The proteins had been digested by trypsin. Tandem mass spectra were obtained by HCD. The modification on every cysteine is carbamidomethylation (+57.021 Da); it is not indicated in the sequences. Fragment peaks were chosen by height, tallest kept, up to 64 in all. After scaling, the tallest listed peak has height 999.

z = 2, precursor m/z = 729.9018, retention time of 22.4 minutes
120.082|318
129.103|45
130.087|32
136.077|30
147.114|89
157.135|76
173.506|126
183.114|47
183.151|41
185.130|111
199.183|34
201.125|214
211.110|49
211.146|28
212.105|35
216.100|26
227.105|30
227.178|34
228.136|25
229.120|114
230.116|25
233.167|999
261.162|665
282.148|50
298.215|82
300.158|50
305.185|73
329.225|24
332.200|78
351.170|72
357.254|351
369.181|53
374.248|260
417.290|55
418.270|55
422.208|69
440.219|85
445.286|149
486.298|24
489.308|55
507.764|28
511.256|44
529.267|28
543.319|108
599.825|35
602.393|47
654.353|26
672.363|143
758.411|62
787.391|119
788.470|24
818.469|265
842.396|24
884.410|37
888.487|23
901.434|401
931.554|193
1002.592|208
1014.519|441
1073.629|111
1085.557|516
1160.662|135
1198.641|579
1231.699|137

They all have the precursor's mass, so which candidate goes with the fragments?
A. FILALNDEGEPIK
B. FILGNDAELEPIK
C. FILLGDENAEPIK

Chosen: A (FILALNDEGEPIK).

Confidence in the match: secure
Fragment matches:
m/z 120.082: F immonium
m/z 129.103: y1-H2O
m/z 130.087: y1-NH3
m/z 147.114: y1
m/z 157.135: int(LA-CO)
m/z 183.151: int(PI-CO)
m/z 185.130: int(LA)
m/z 199.183: int(IL-CO)
m/z 211.146: int(PI)
m/z 227.105: int(EP)
m/z 227.178: int(IL)
m/z 228.136: int(LN)
m/z 233.167: a2
m/z 261.162: b2
m/z 298.215: int(ILA)
m/z 357.254: y3
m/z 374.248: b3
m/z 417.290: a4
m/z 445.286: b4
m/z 486.298: y4
m/z 507.764: y9++
m/z 543.319: y5
m/z 599.825: y11++
m/z 654.353: y6-H2O
m/z 672.363: y6
m/z 787.391: y7
m/z 884.410: y8-NH3
m/z 901.434: y8
m/z 1014.519: y9
m/z 1085.557: y10
m/z 1198.641: y11